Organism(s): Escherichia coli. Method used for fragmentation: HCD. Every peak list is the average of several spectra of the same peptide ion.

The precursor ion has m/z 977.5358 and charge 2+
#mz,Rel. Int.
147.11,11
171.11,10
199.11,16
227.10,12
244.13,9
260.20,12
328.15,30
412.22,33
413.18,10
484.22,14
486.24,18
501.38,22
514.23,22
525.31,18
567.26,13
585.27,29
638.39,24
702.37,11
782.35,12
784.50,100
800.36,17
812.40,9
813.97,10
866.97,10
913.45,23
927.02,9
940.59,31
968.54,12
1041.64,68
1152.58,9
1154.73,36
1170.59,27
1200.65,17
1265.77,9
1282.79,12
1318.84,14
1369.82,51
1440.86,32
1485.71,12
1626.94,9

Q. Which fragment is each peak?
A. 147.11 = y1 +K, 260.20 = y2 +I, 501.38 = y4 +KI, 784.50 = y7 +PAD, 940.59 = y9 +GV, 1041.64 = y10 +T, 1154.73 = y11 +I, 1282.79 = y12 +Q, 1369.82 = y13 +S, 1440.86 = y14 +A, 1626.94 = y15 +W, 813.97 = y15^2, 927.02 = y17^2 +PE, 199.11 = b2 +TP, 328.15 = b3 +E, 514.23 = b4 +W, 585.27 = b5 +A, 800.36 = b7 +SQ, 913.45 = b8 +I, 1170.59 = b11 +TGV, 1265.77 = y12-NH3, 567.26 = b5-H2O, 782.35 = b7-H2O, 1152.58 = b11-H2O, 171.11 = a2, 486.24 = a4, 968.54 = precursor-H2O^2, 227.10 = int PE, 244.13 = int DK, 412.22 = int PADK, 413.18 = int PEW, 484.22 = int PEWA, 525.31 = int PADKI, 638.39 = int PADKII

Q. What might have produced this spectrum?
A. TPEWASQITGVPADKIIK, probability 0.99

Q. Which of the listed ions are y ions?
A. y1, y2, y4, y7, y9, y10, y11, y12, y13, y14, y15 and y17.

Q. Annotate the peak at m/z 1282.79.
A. For m/z 1282.79, the assignment is y12: the last 12 residues (QITGVPADKIIK), charge 1+.

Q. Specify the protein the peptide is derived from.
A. Dimethyl sulfoxide reductase DmsA (dmsA, P18775), residues 352 to 369.

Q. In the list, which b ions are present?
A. b2, b3, b4, b5, b7, b8 and b11.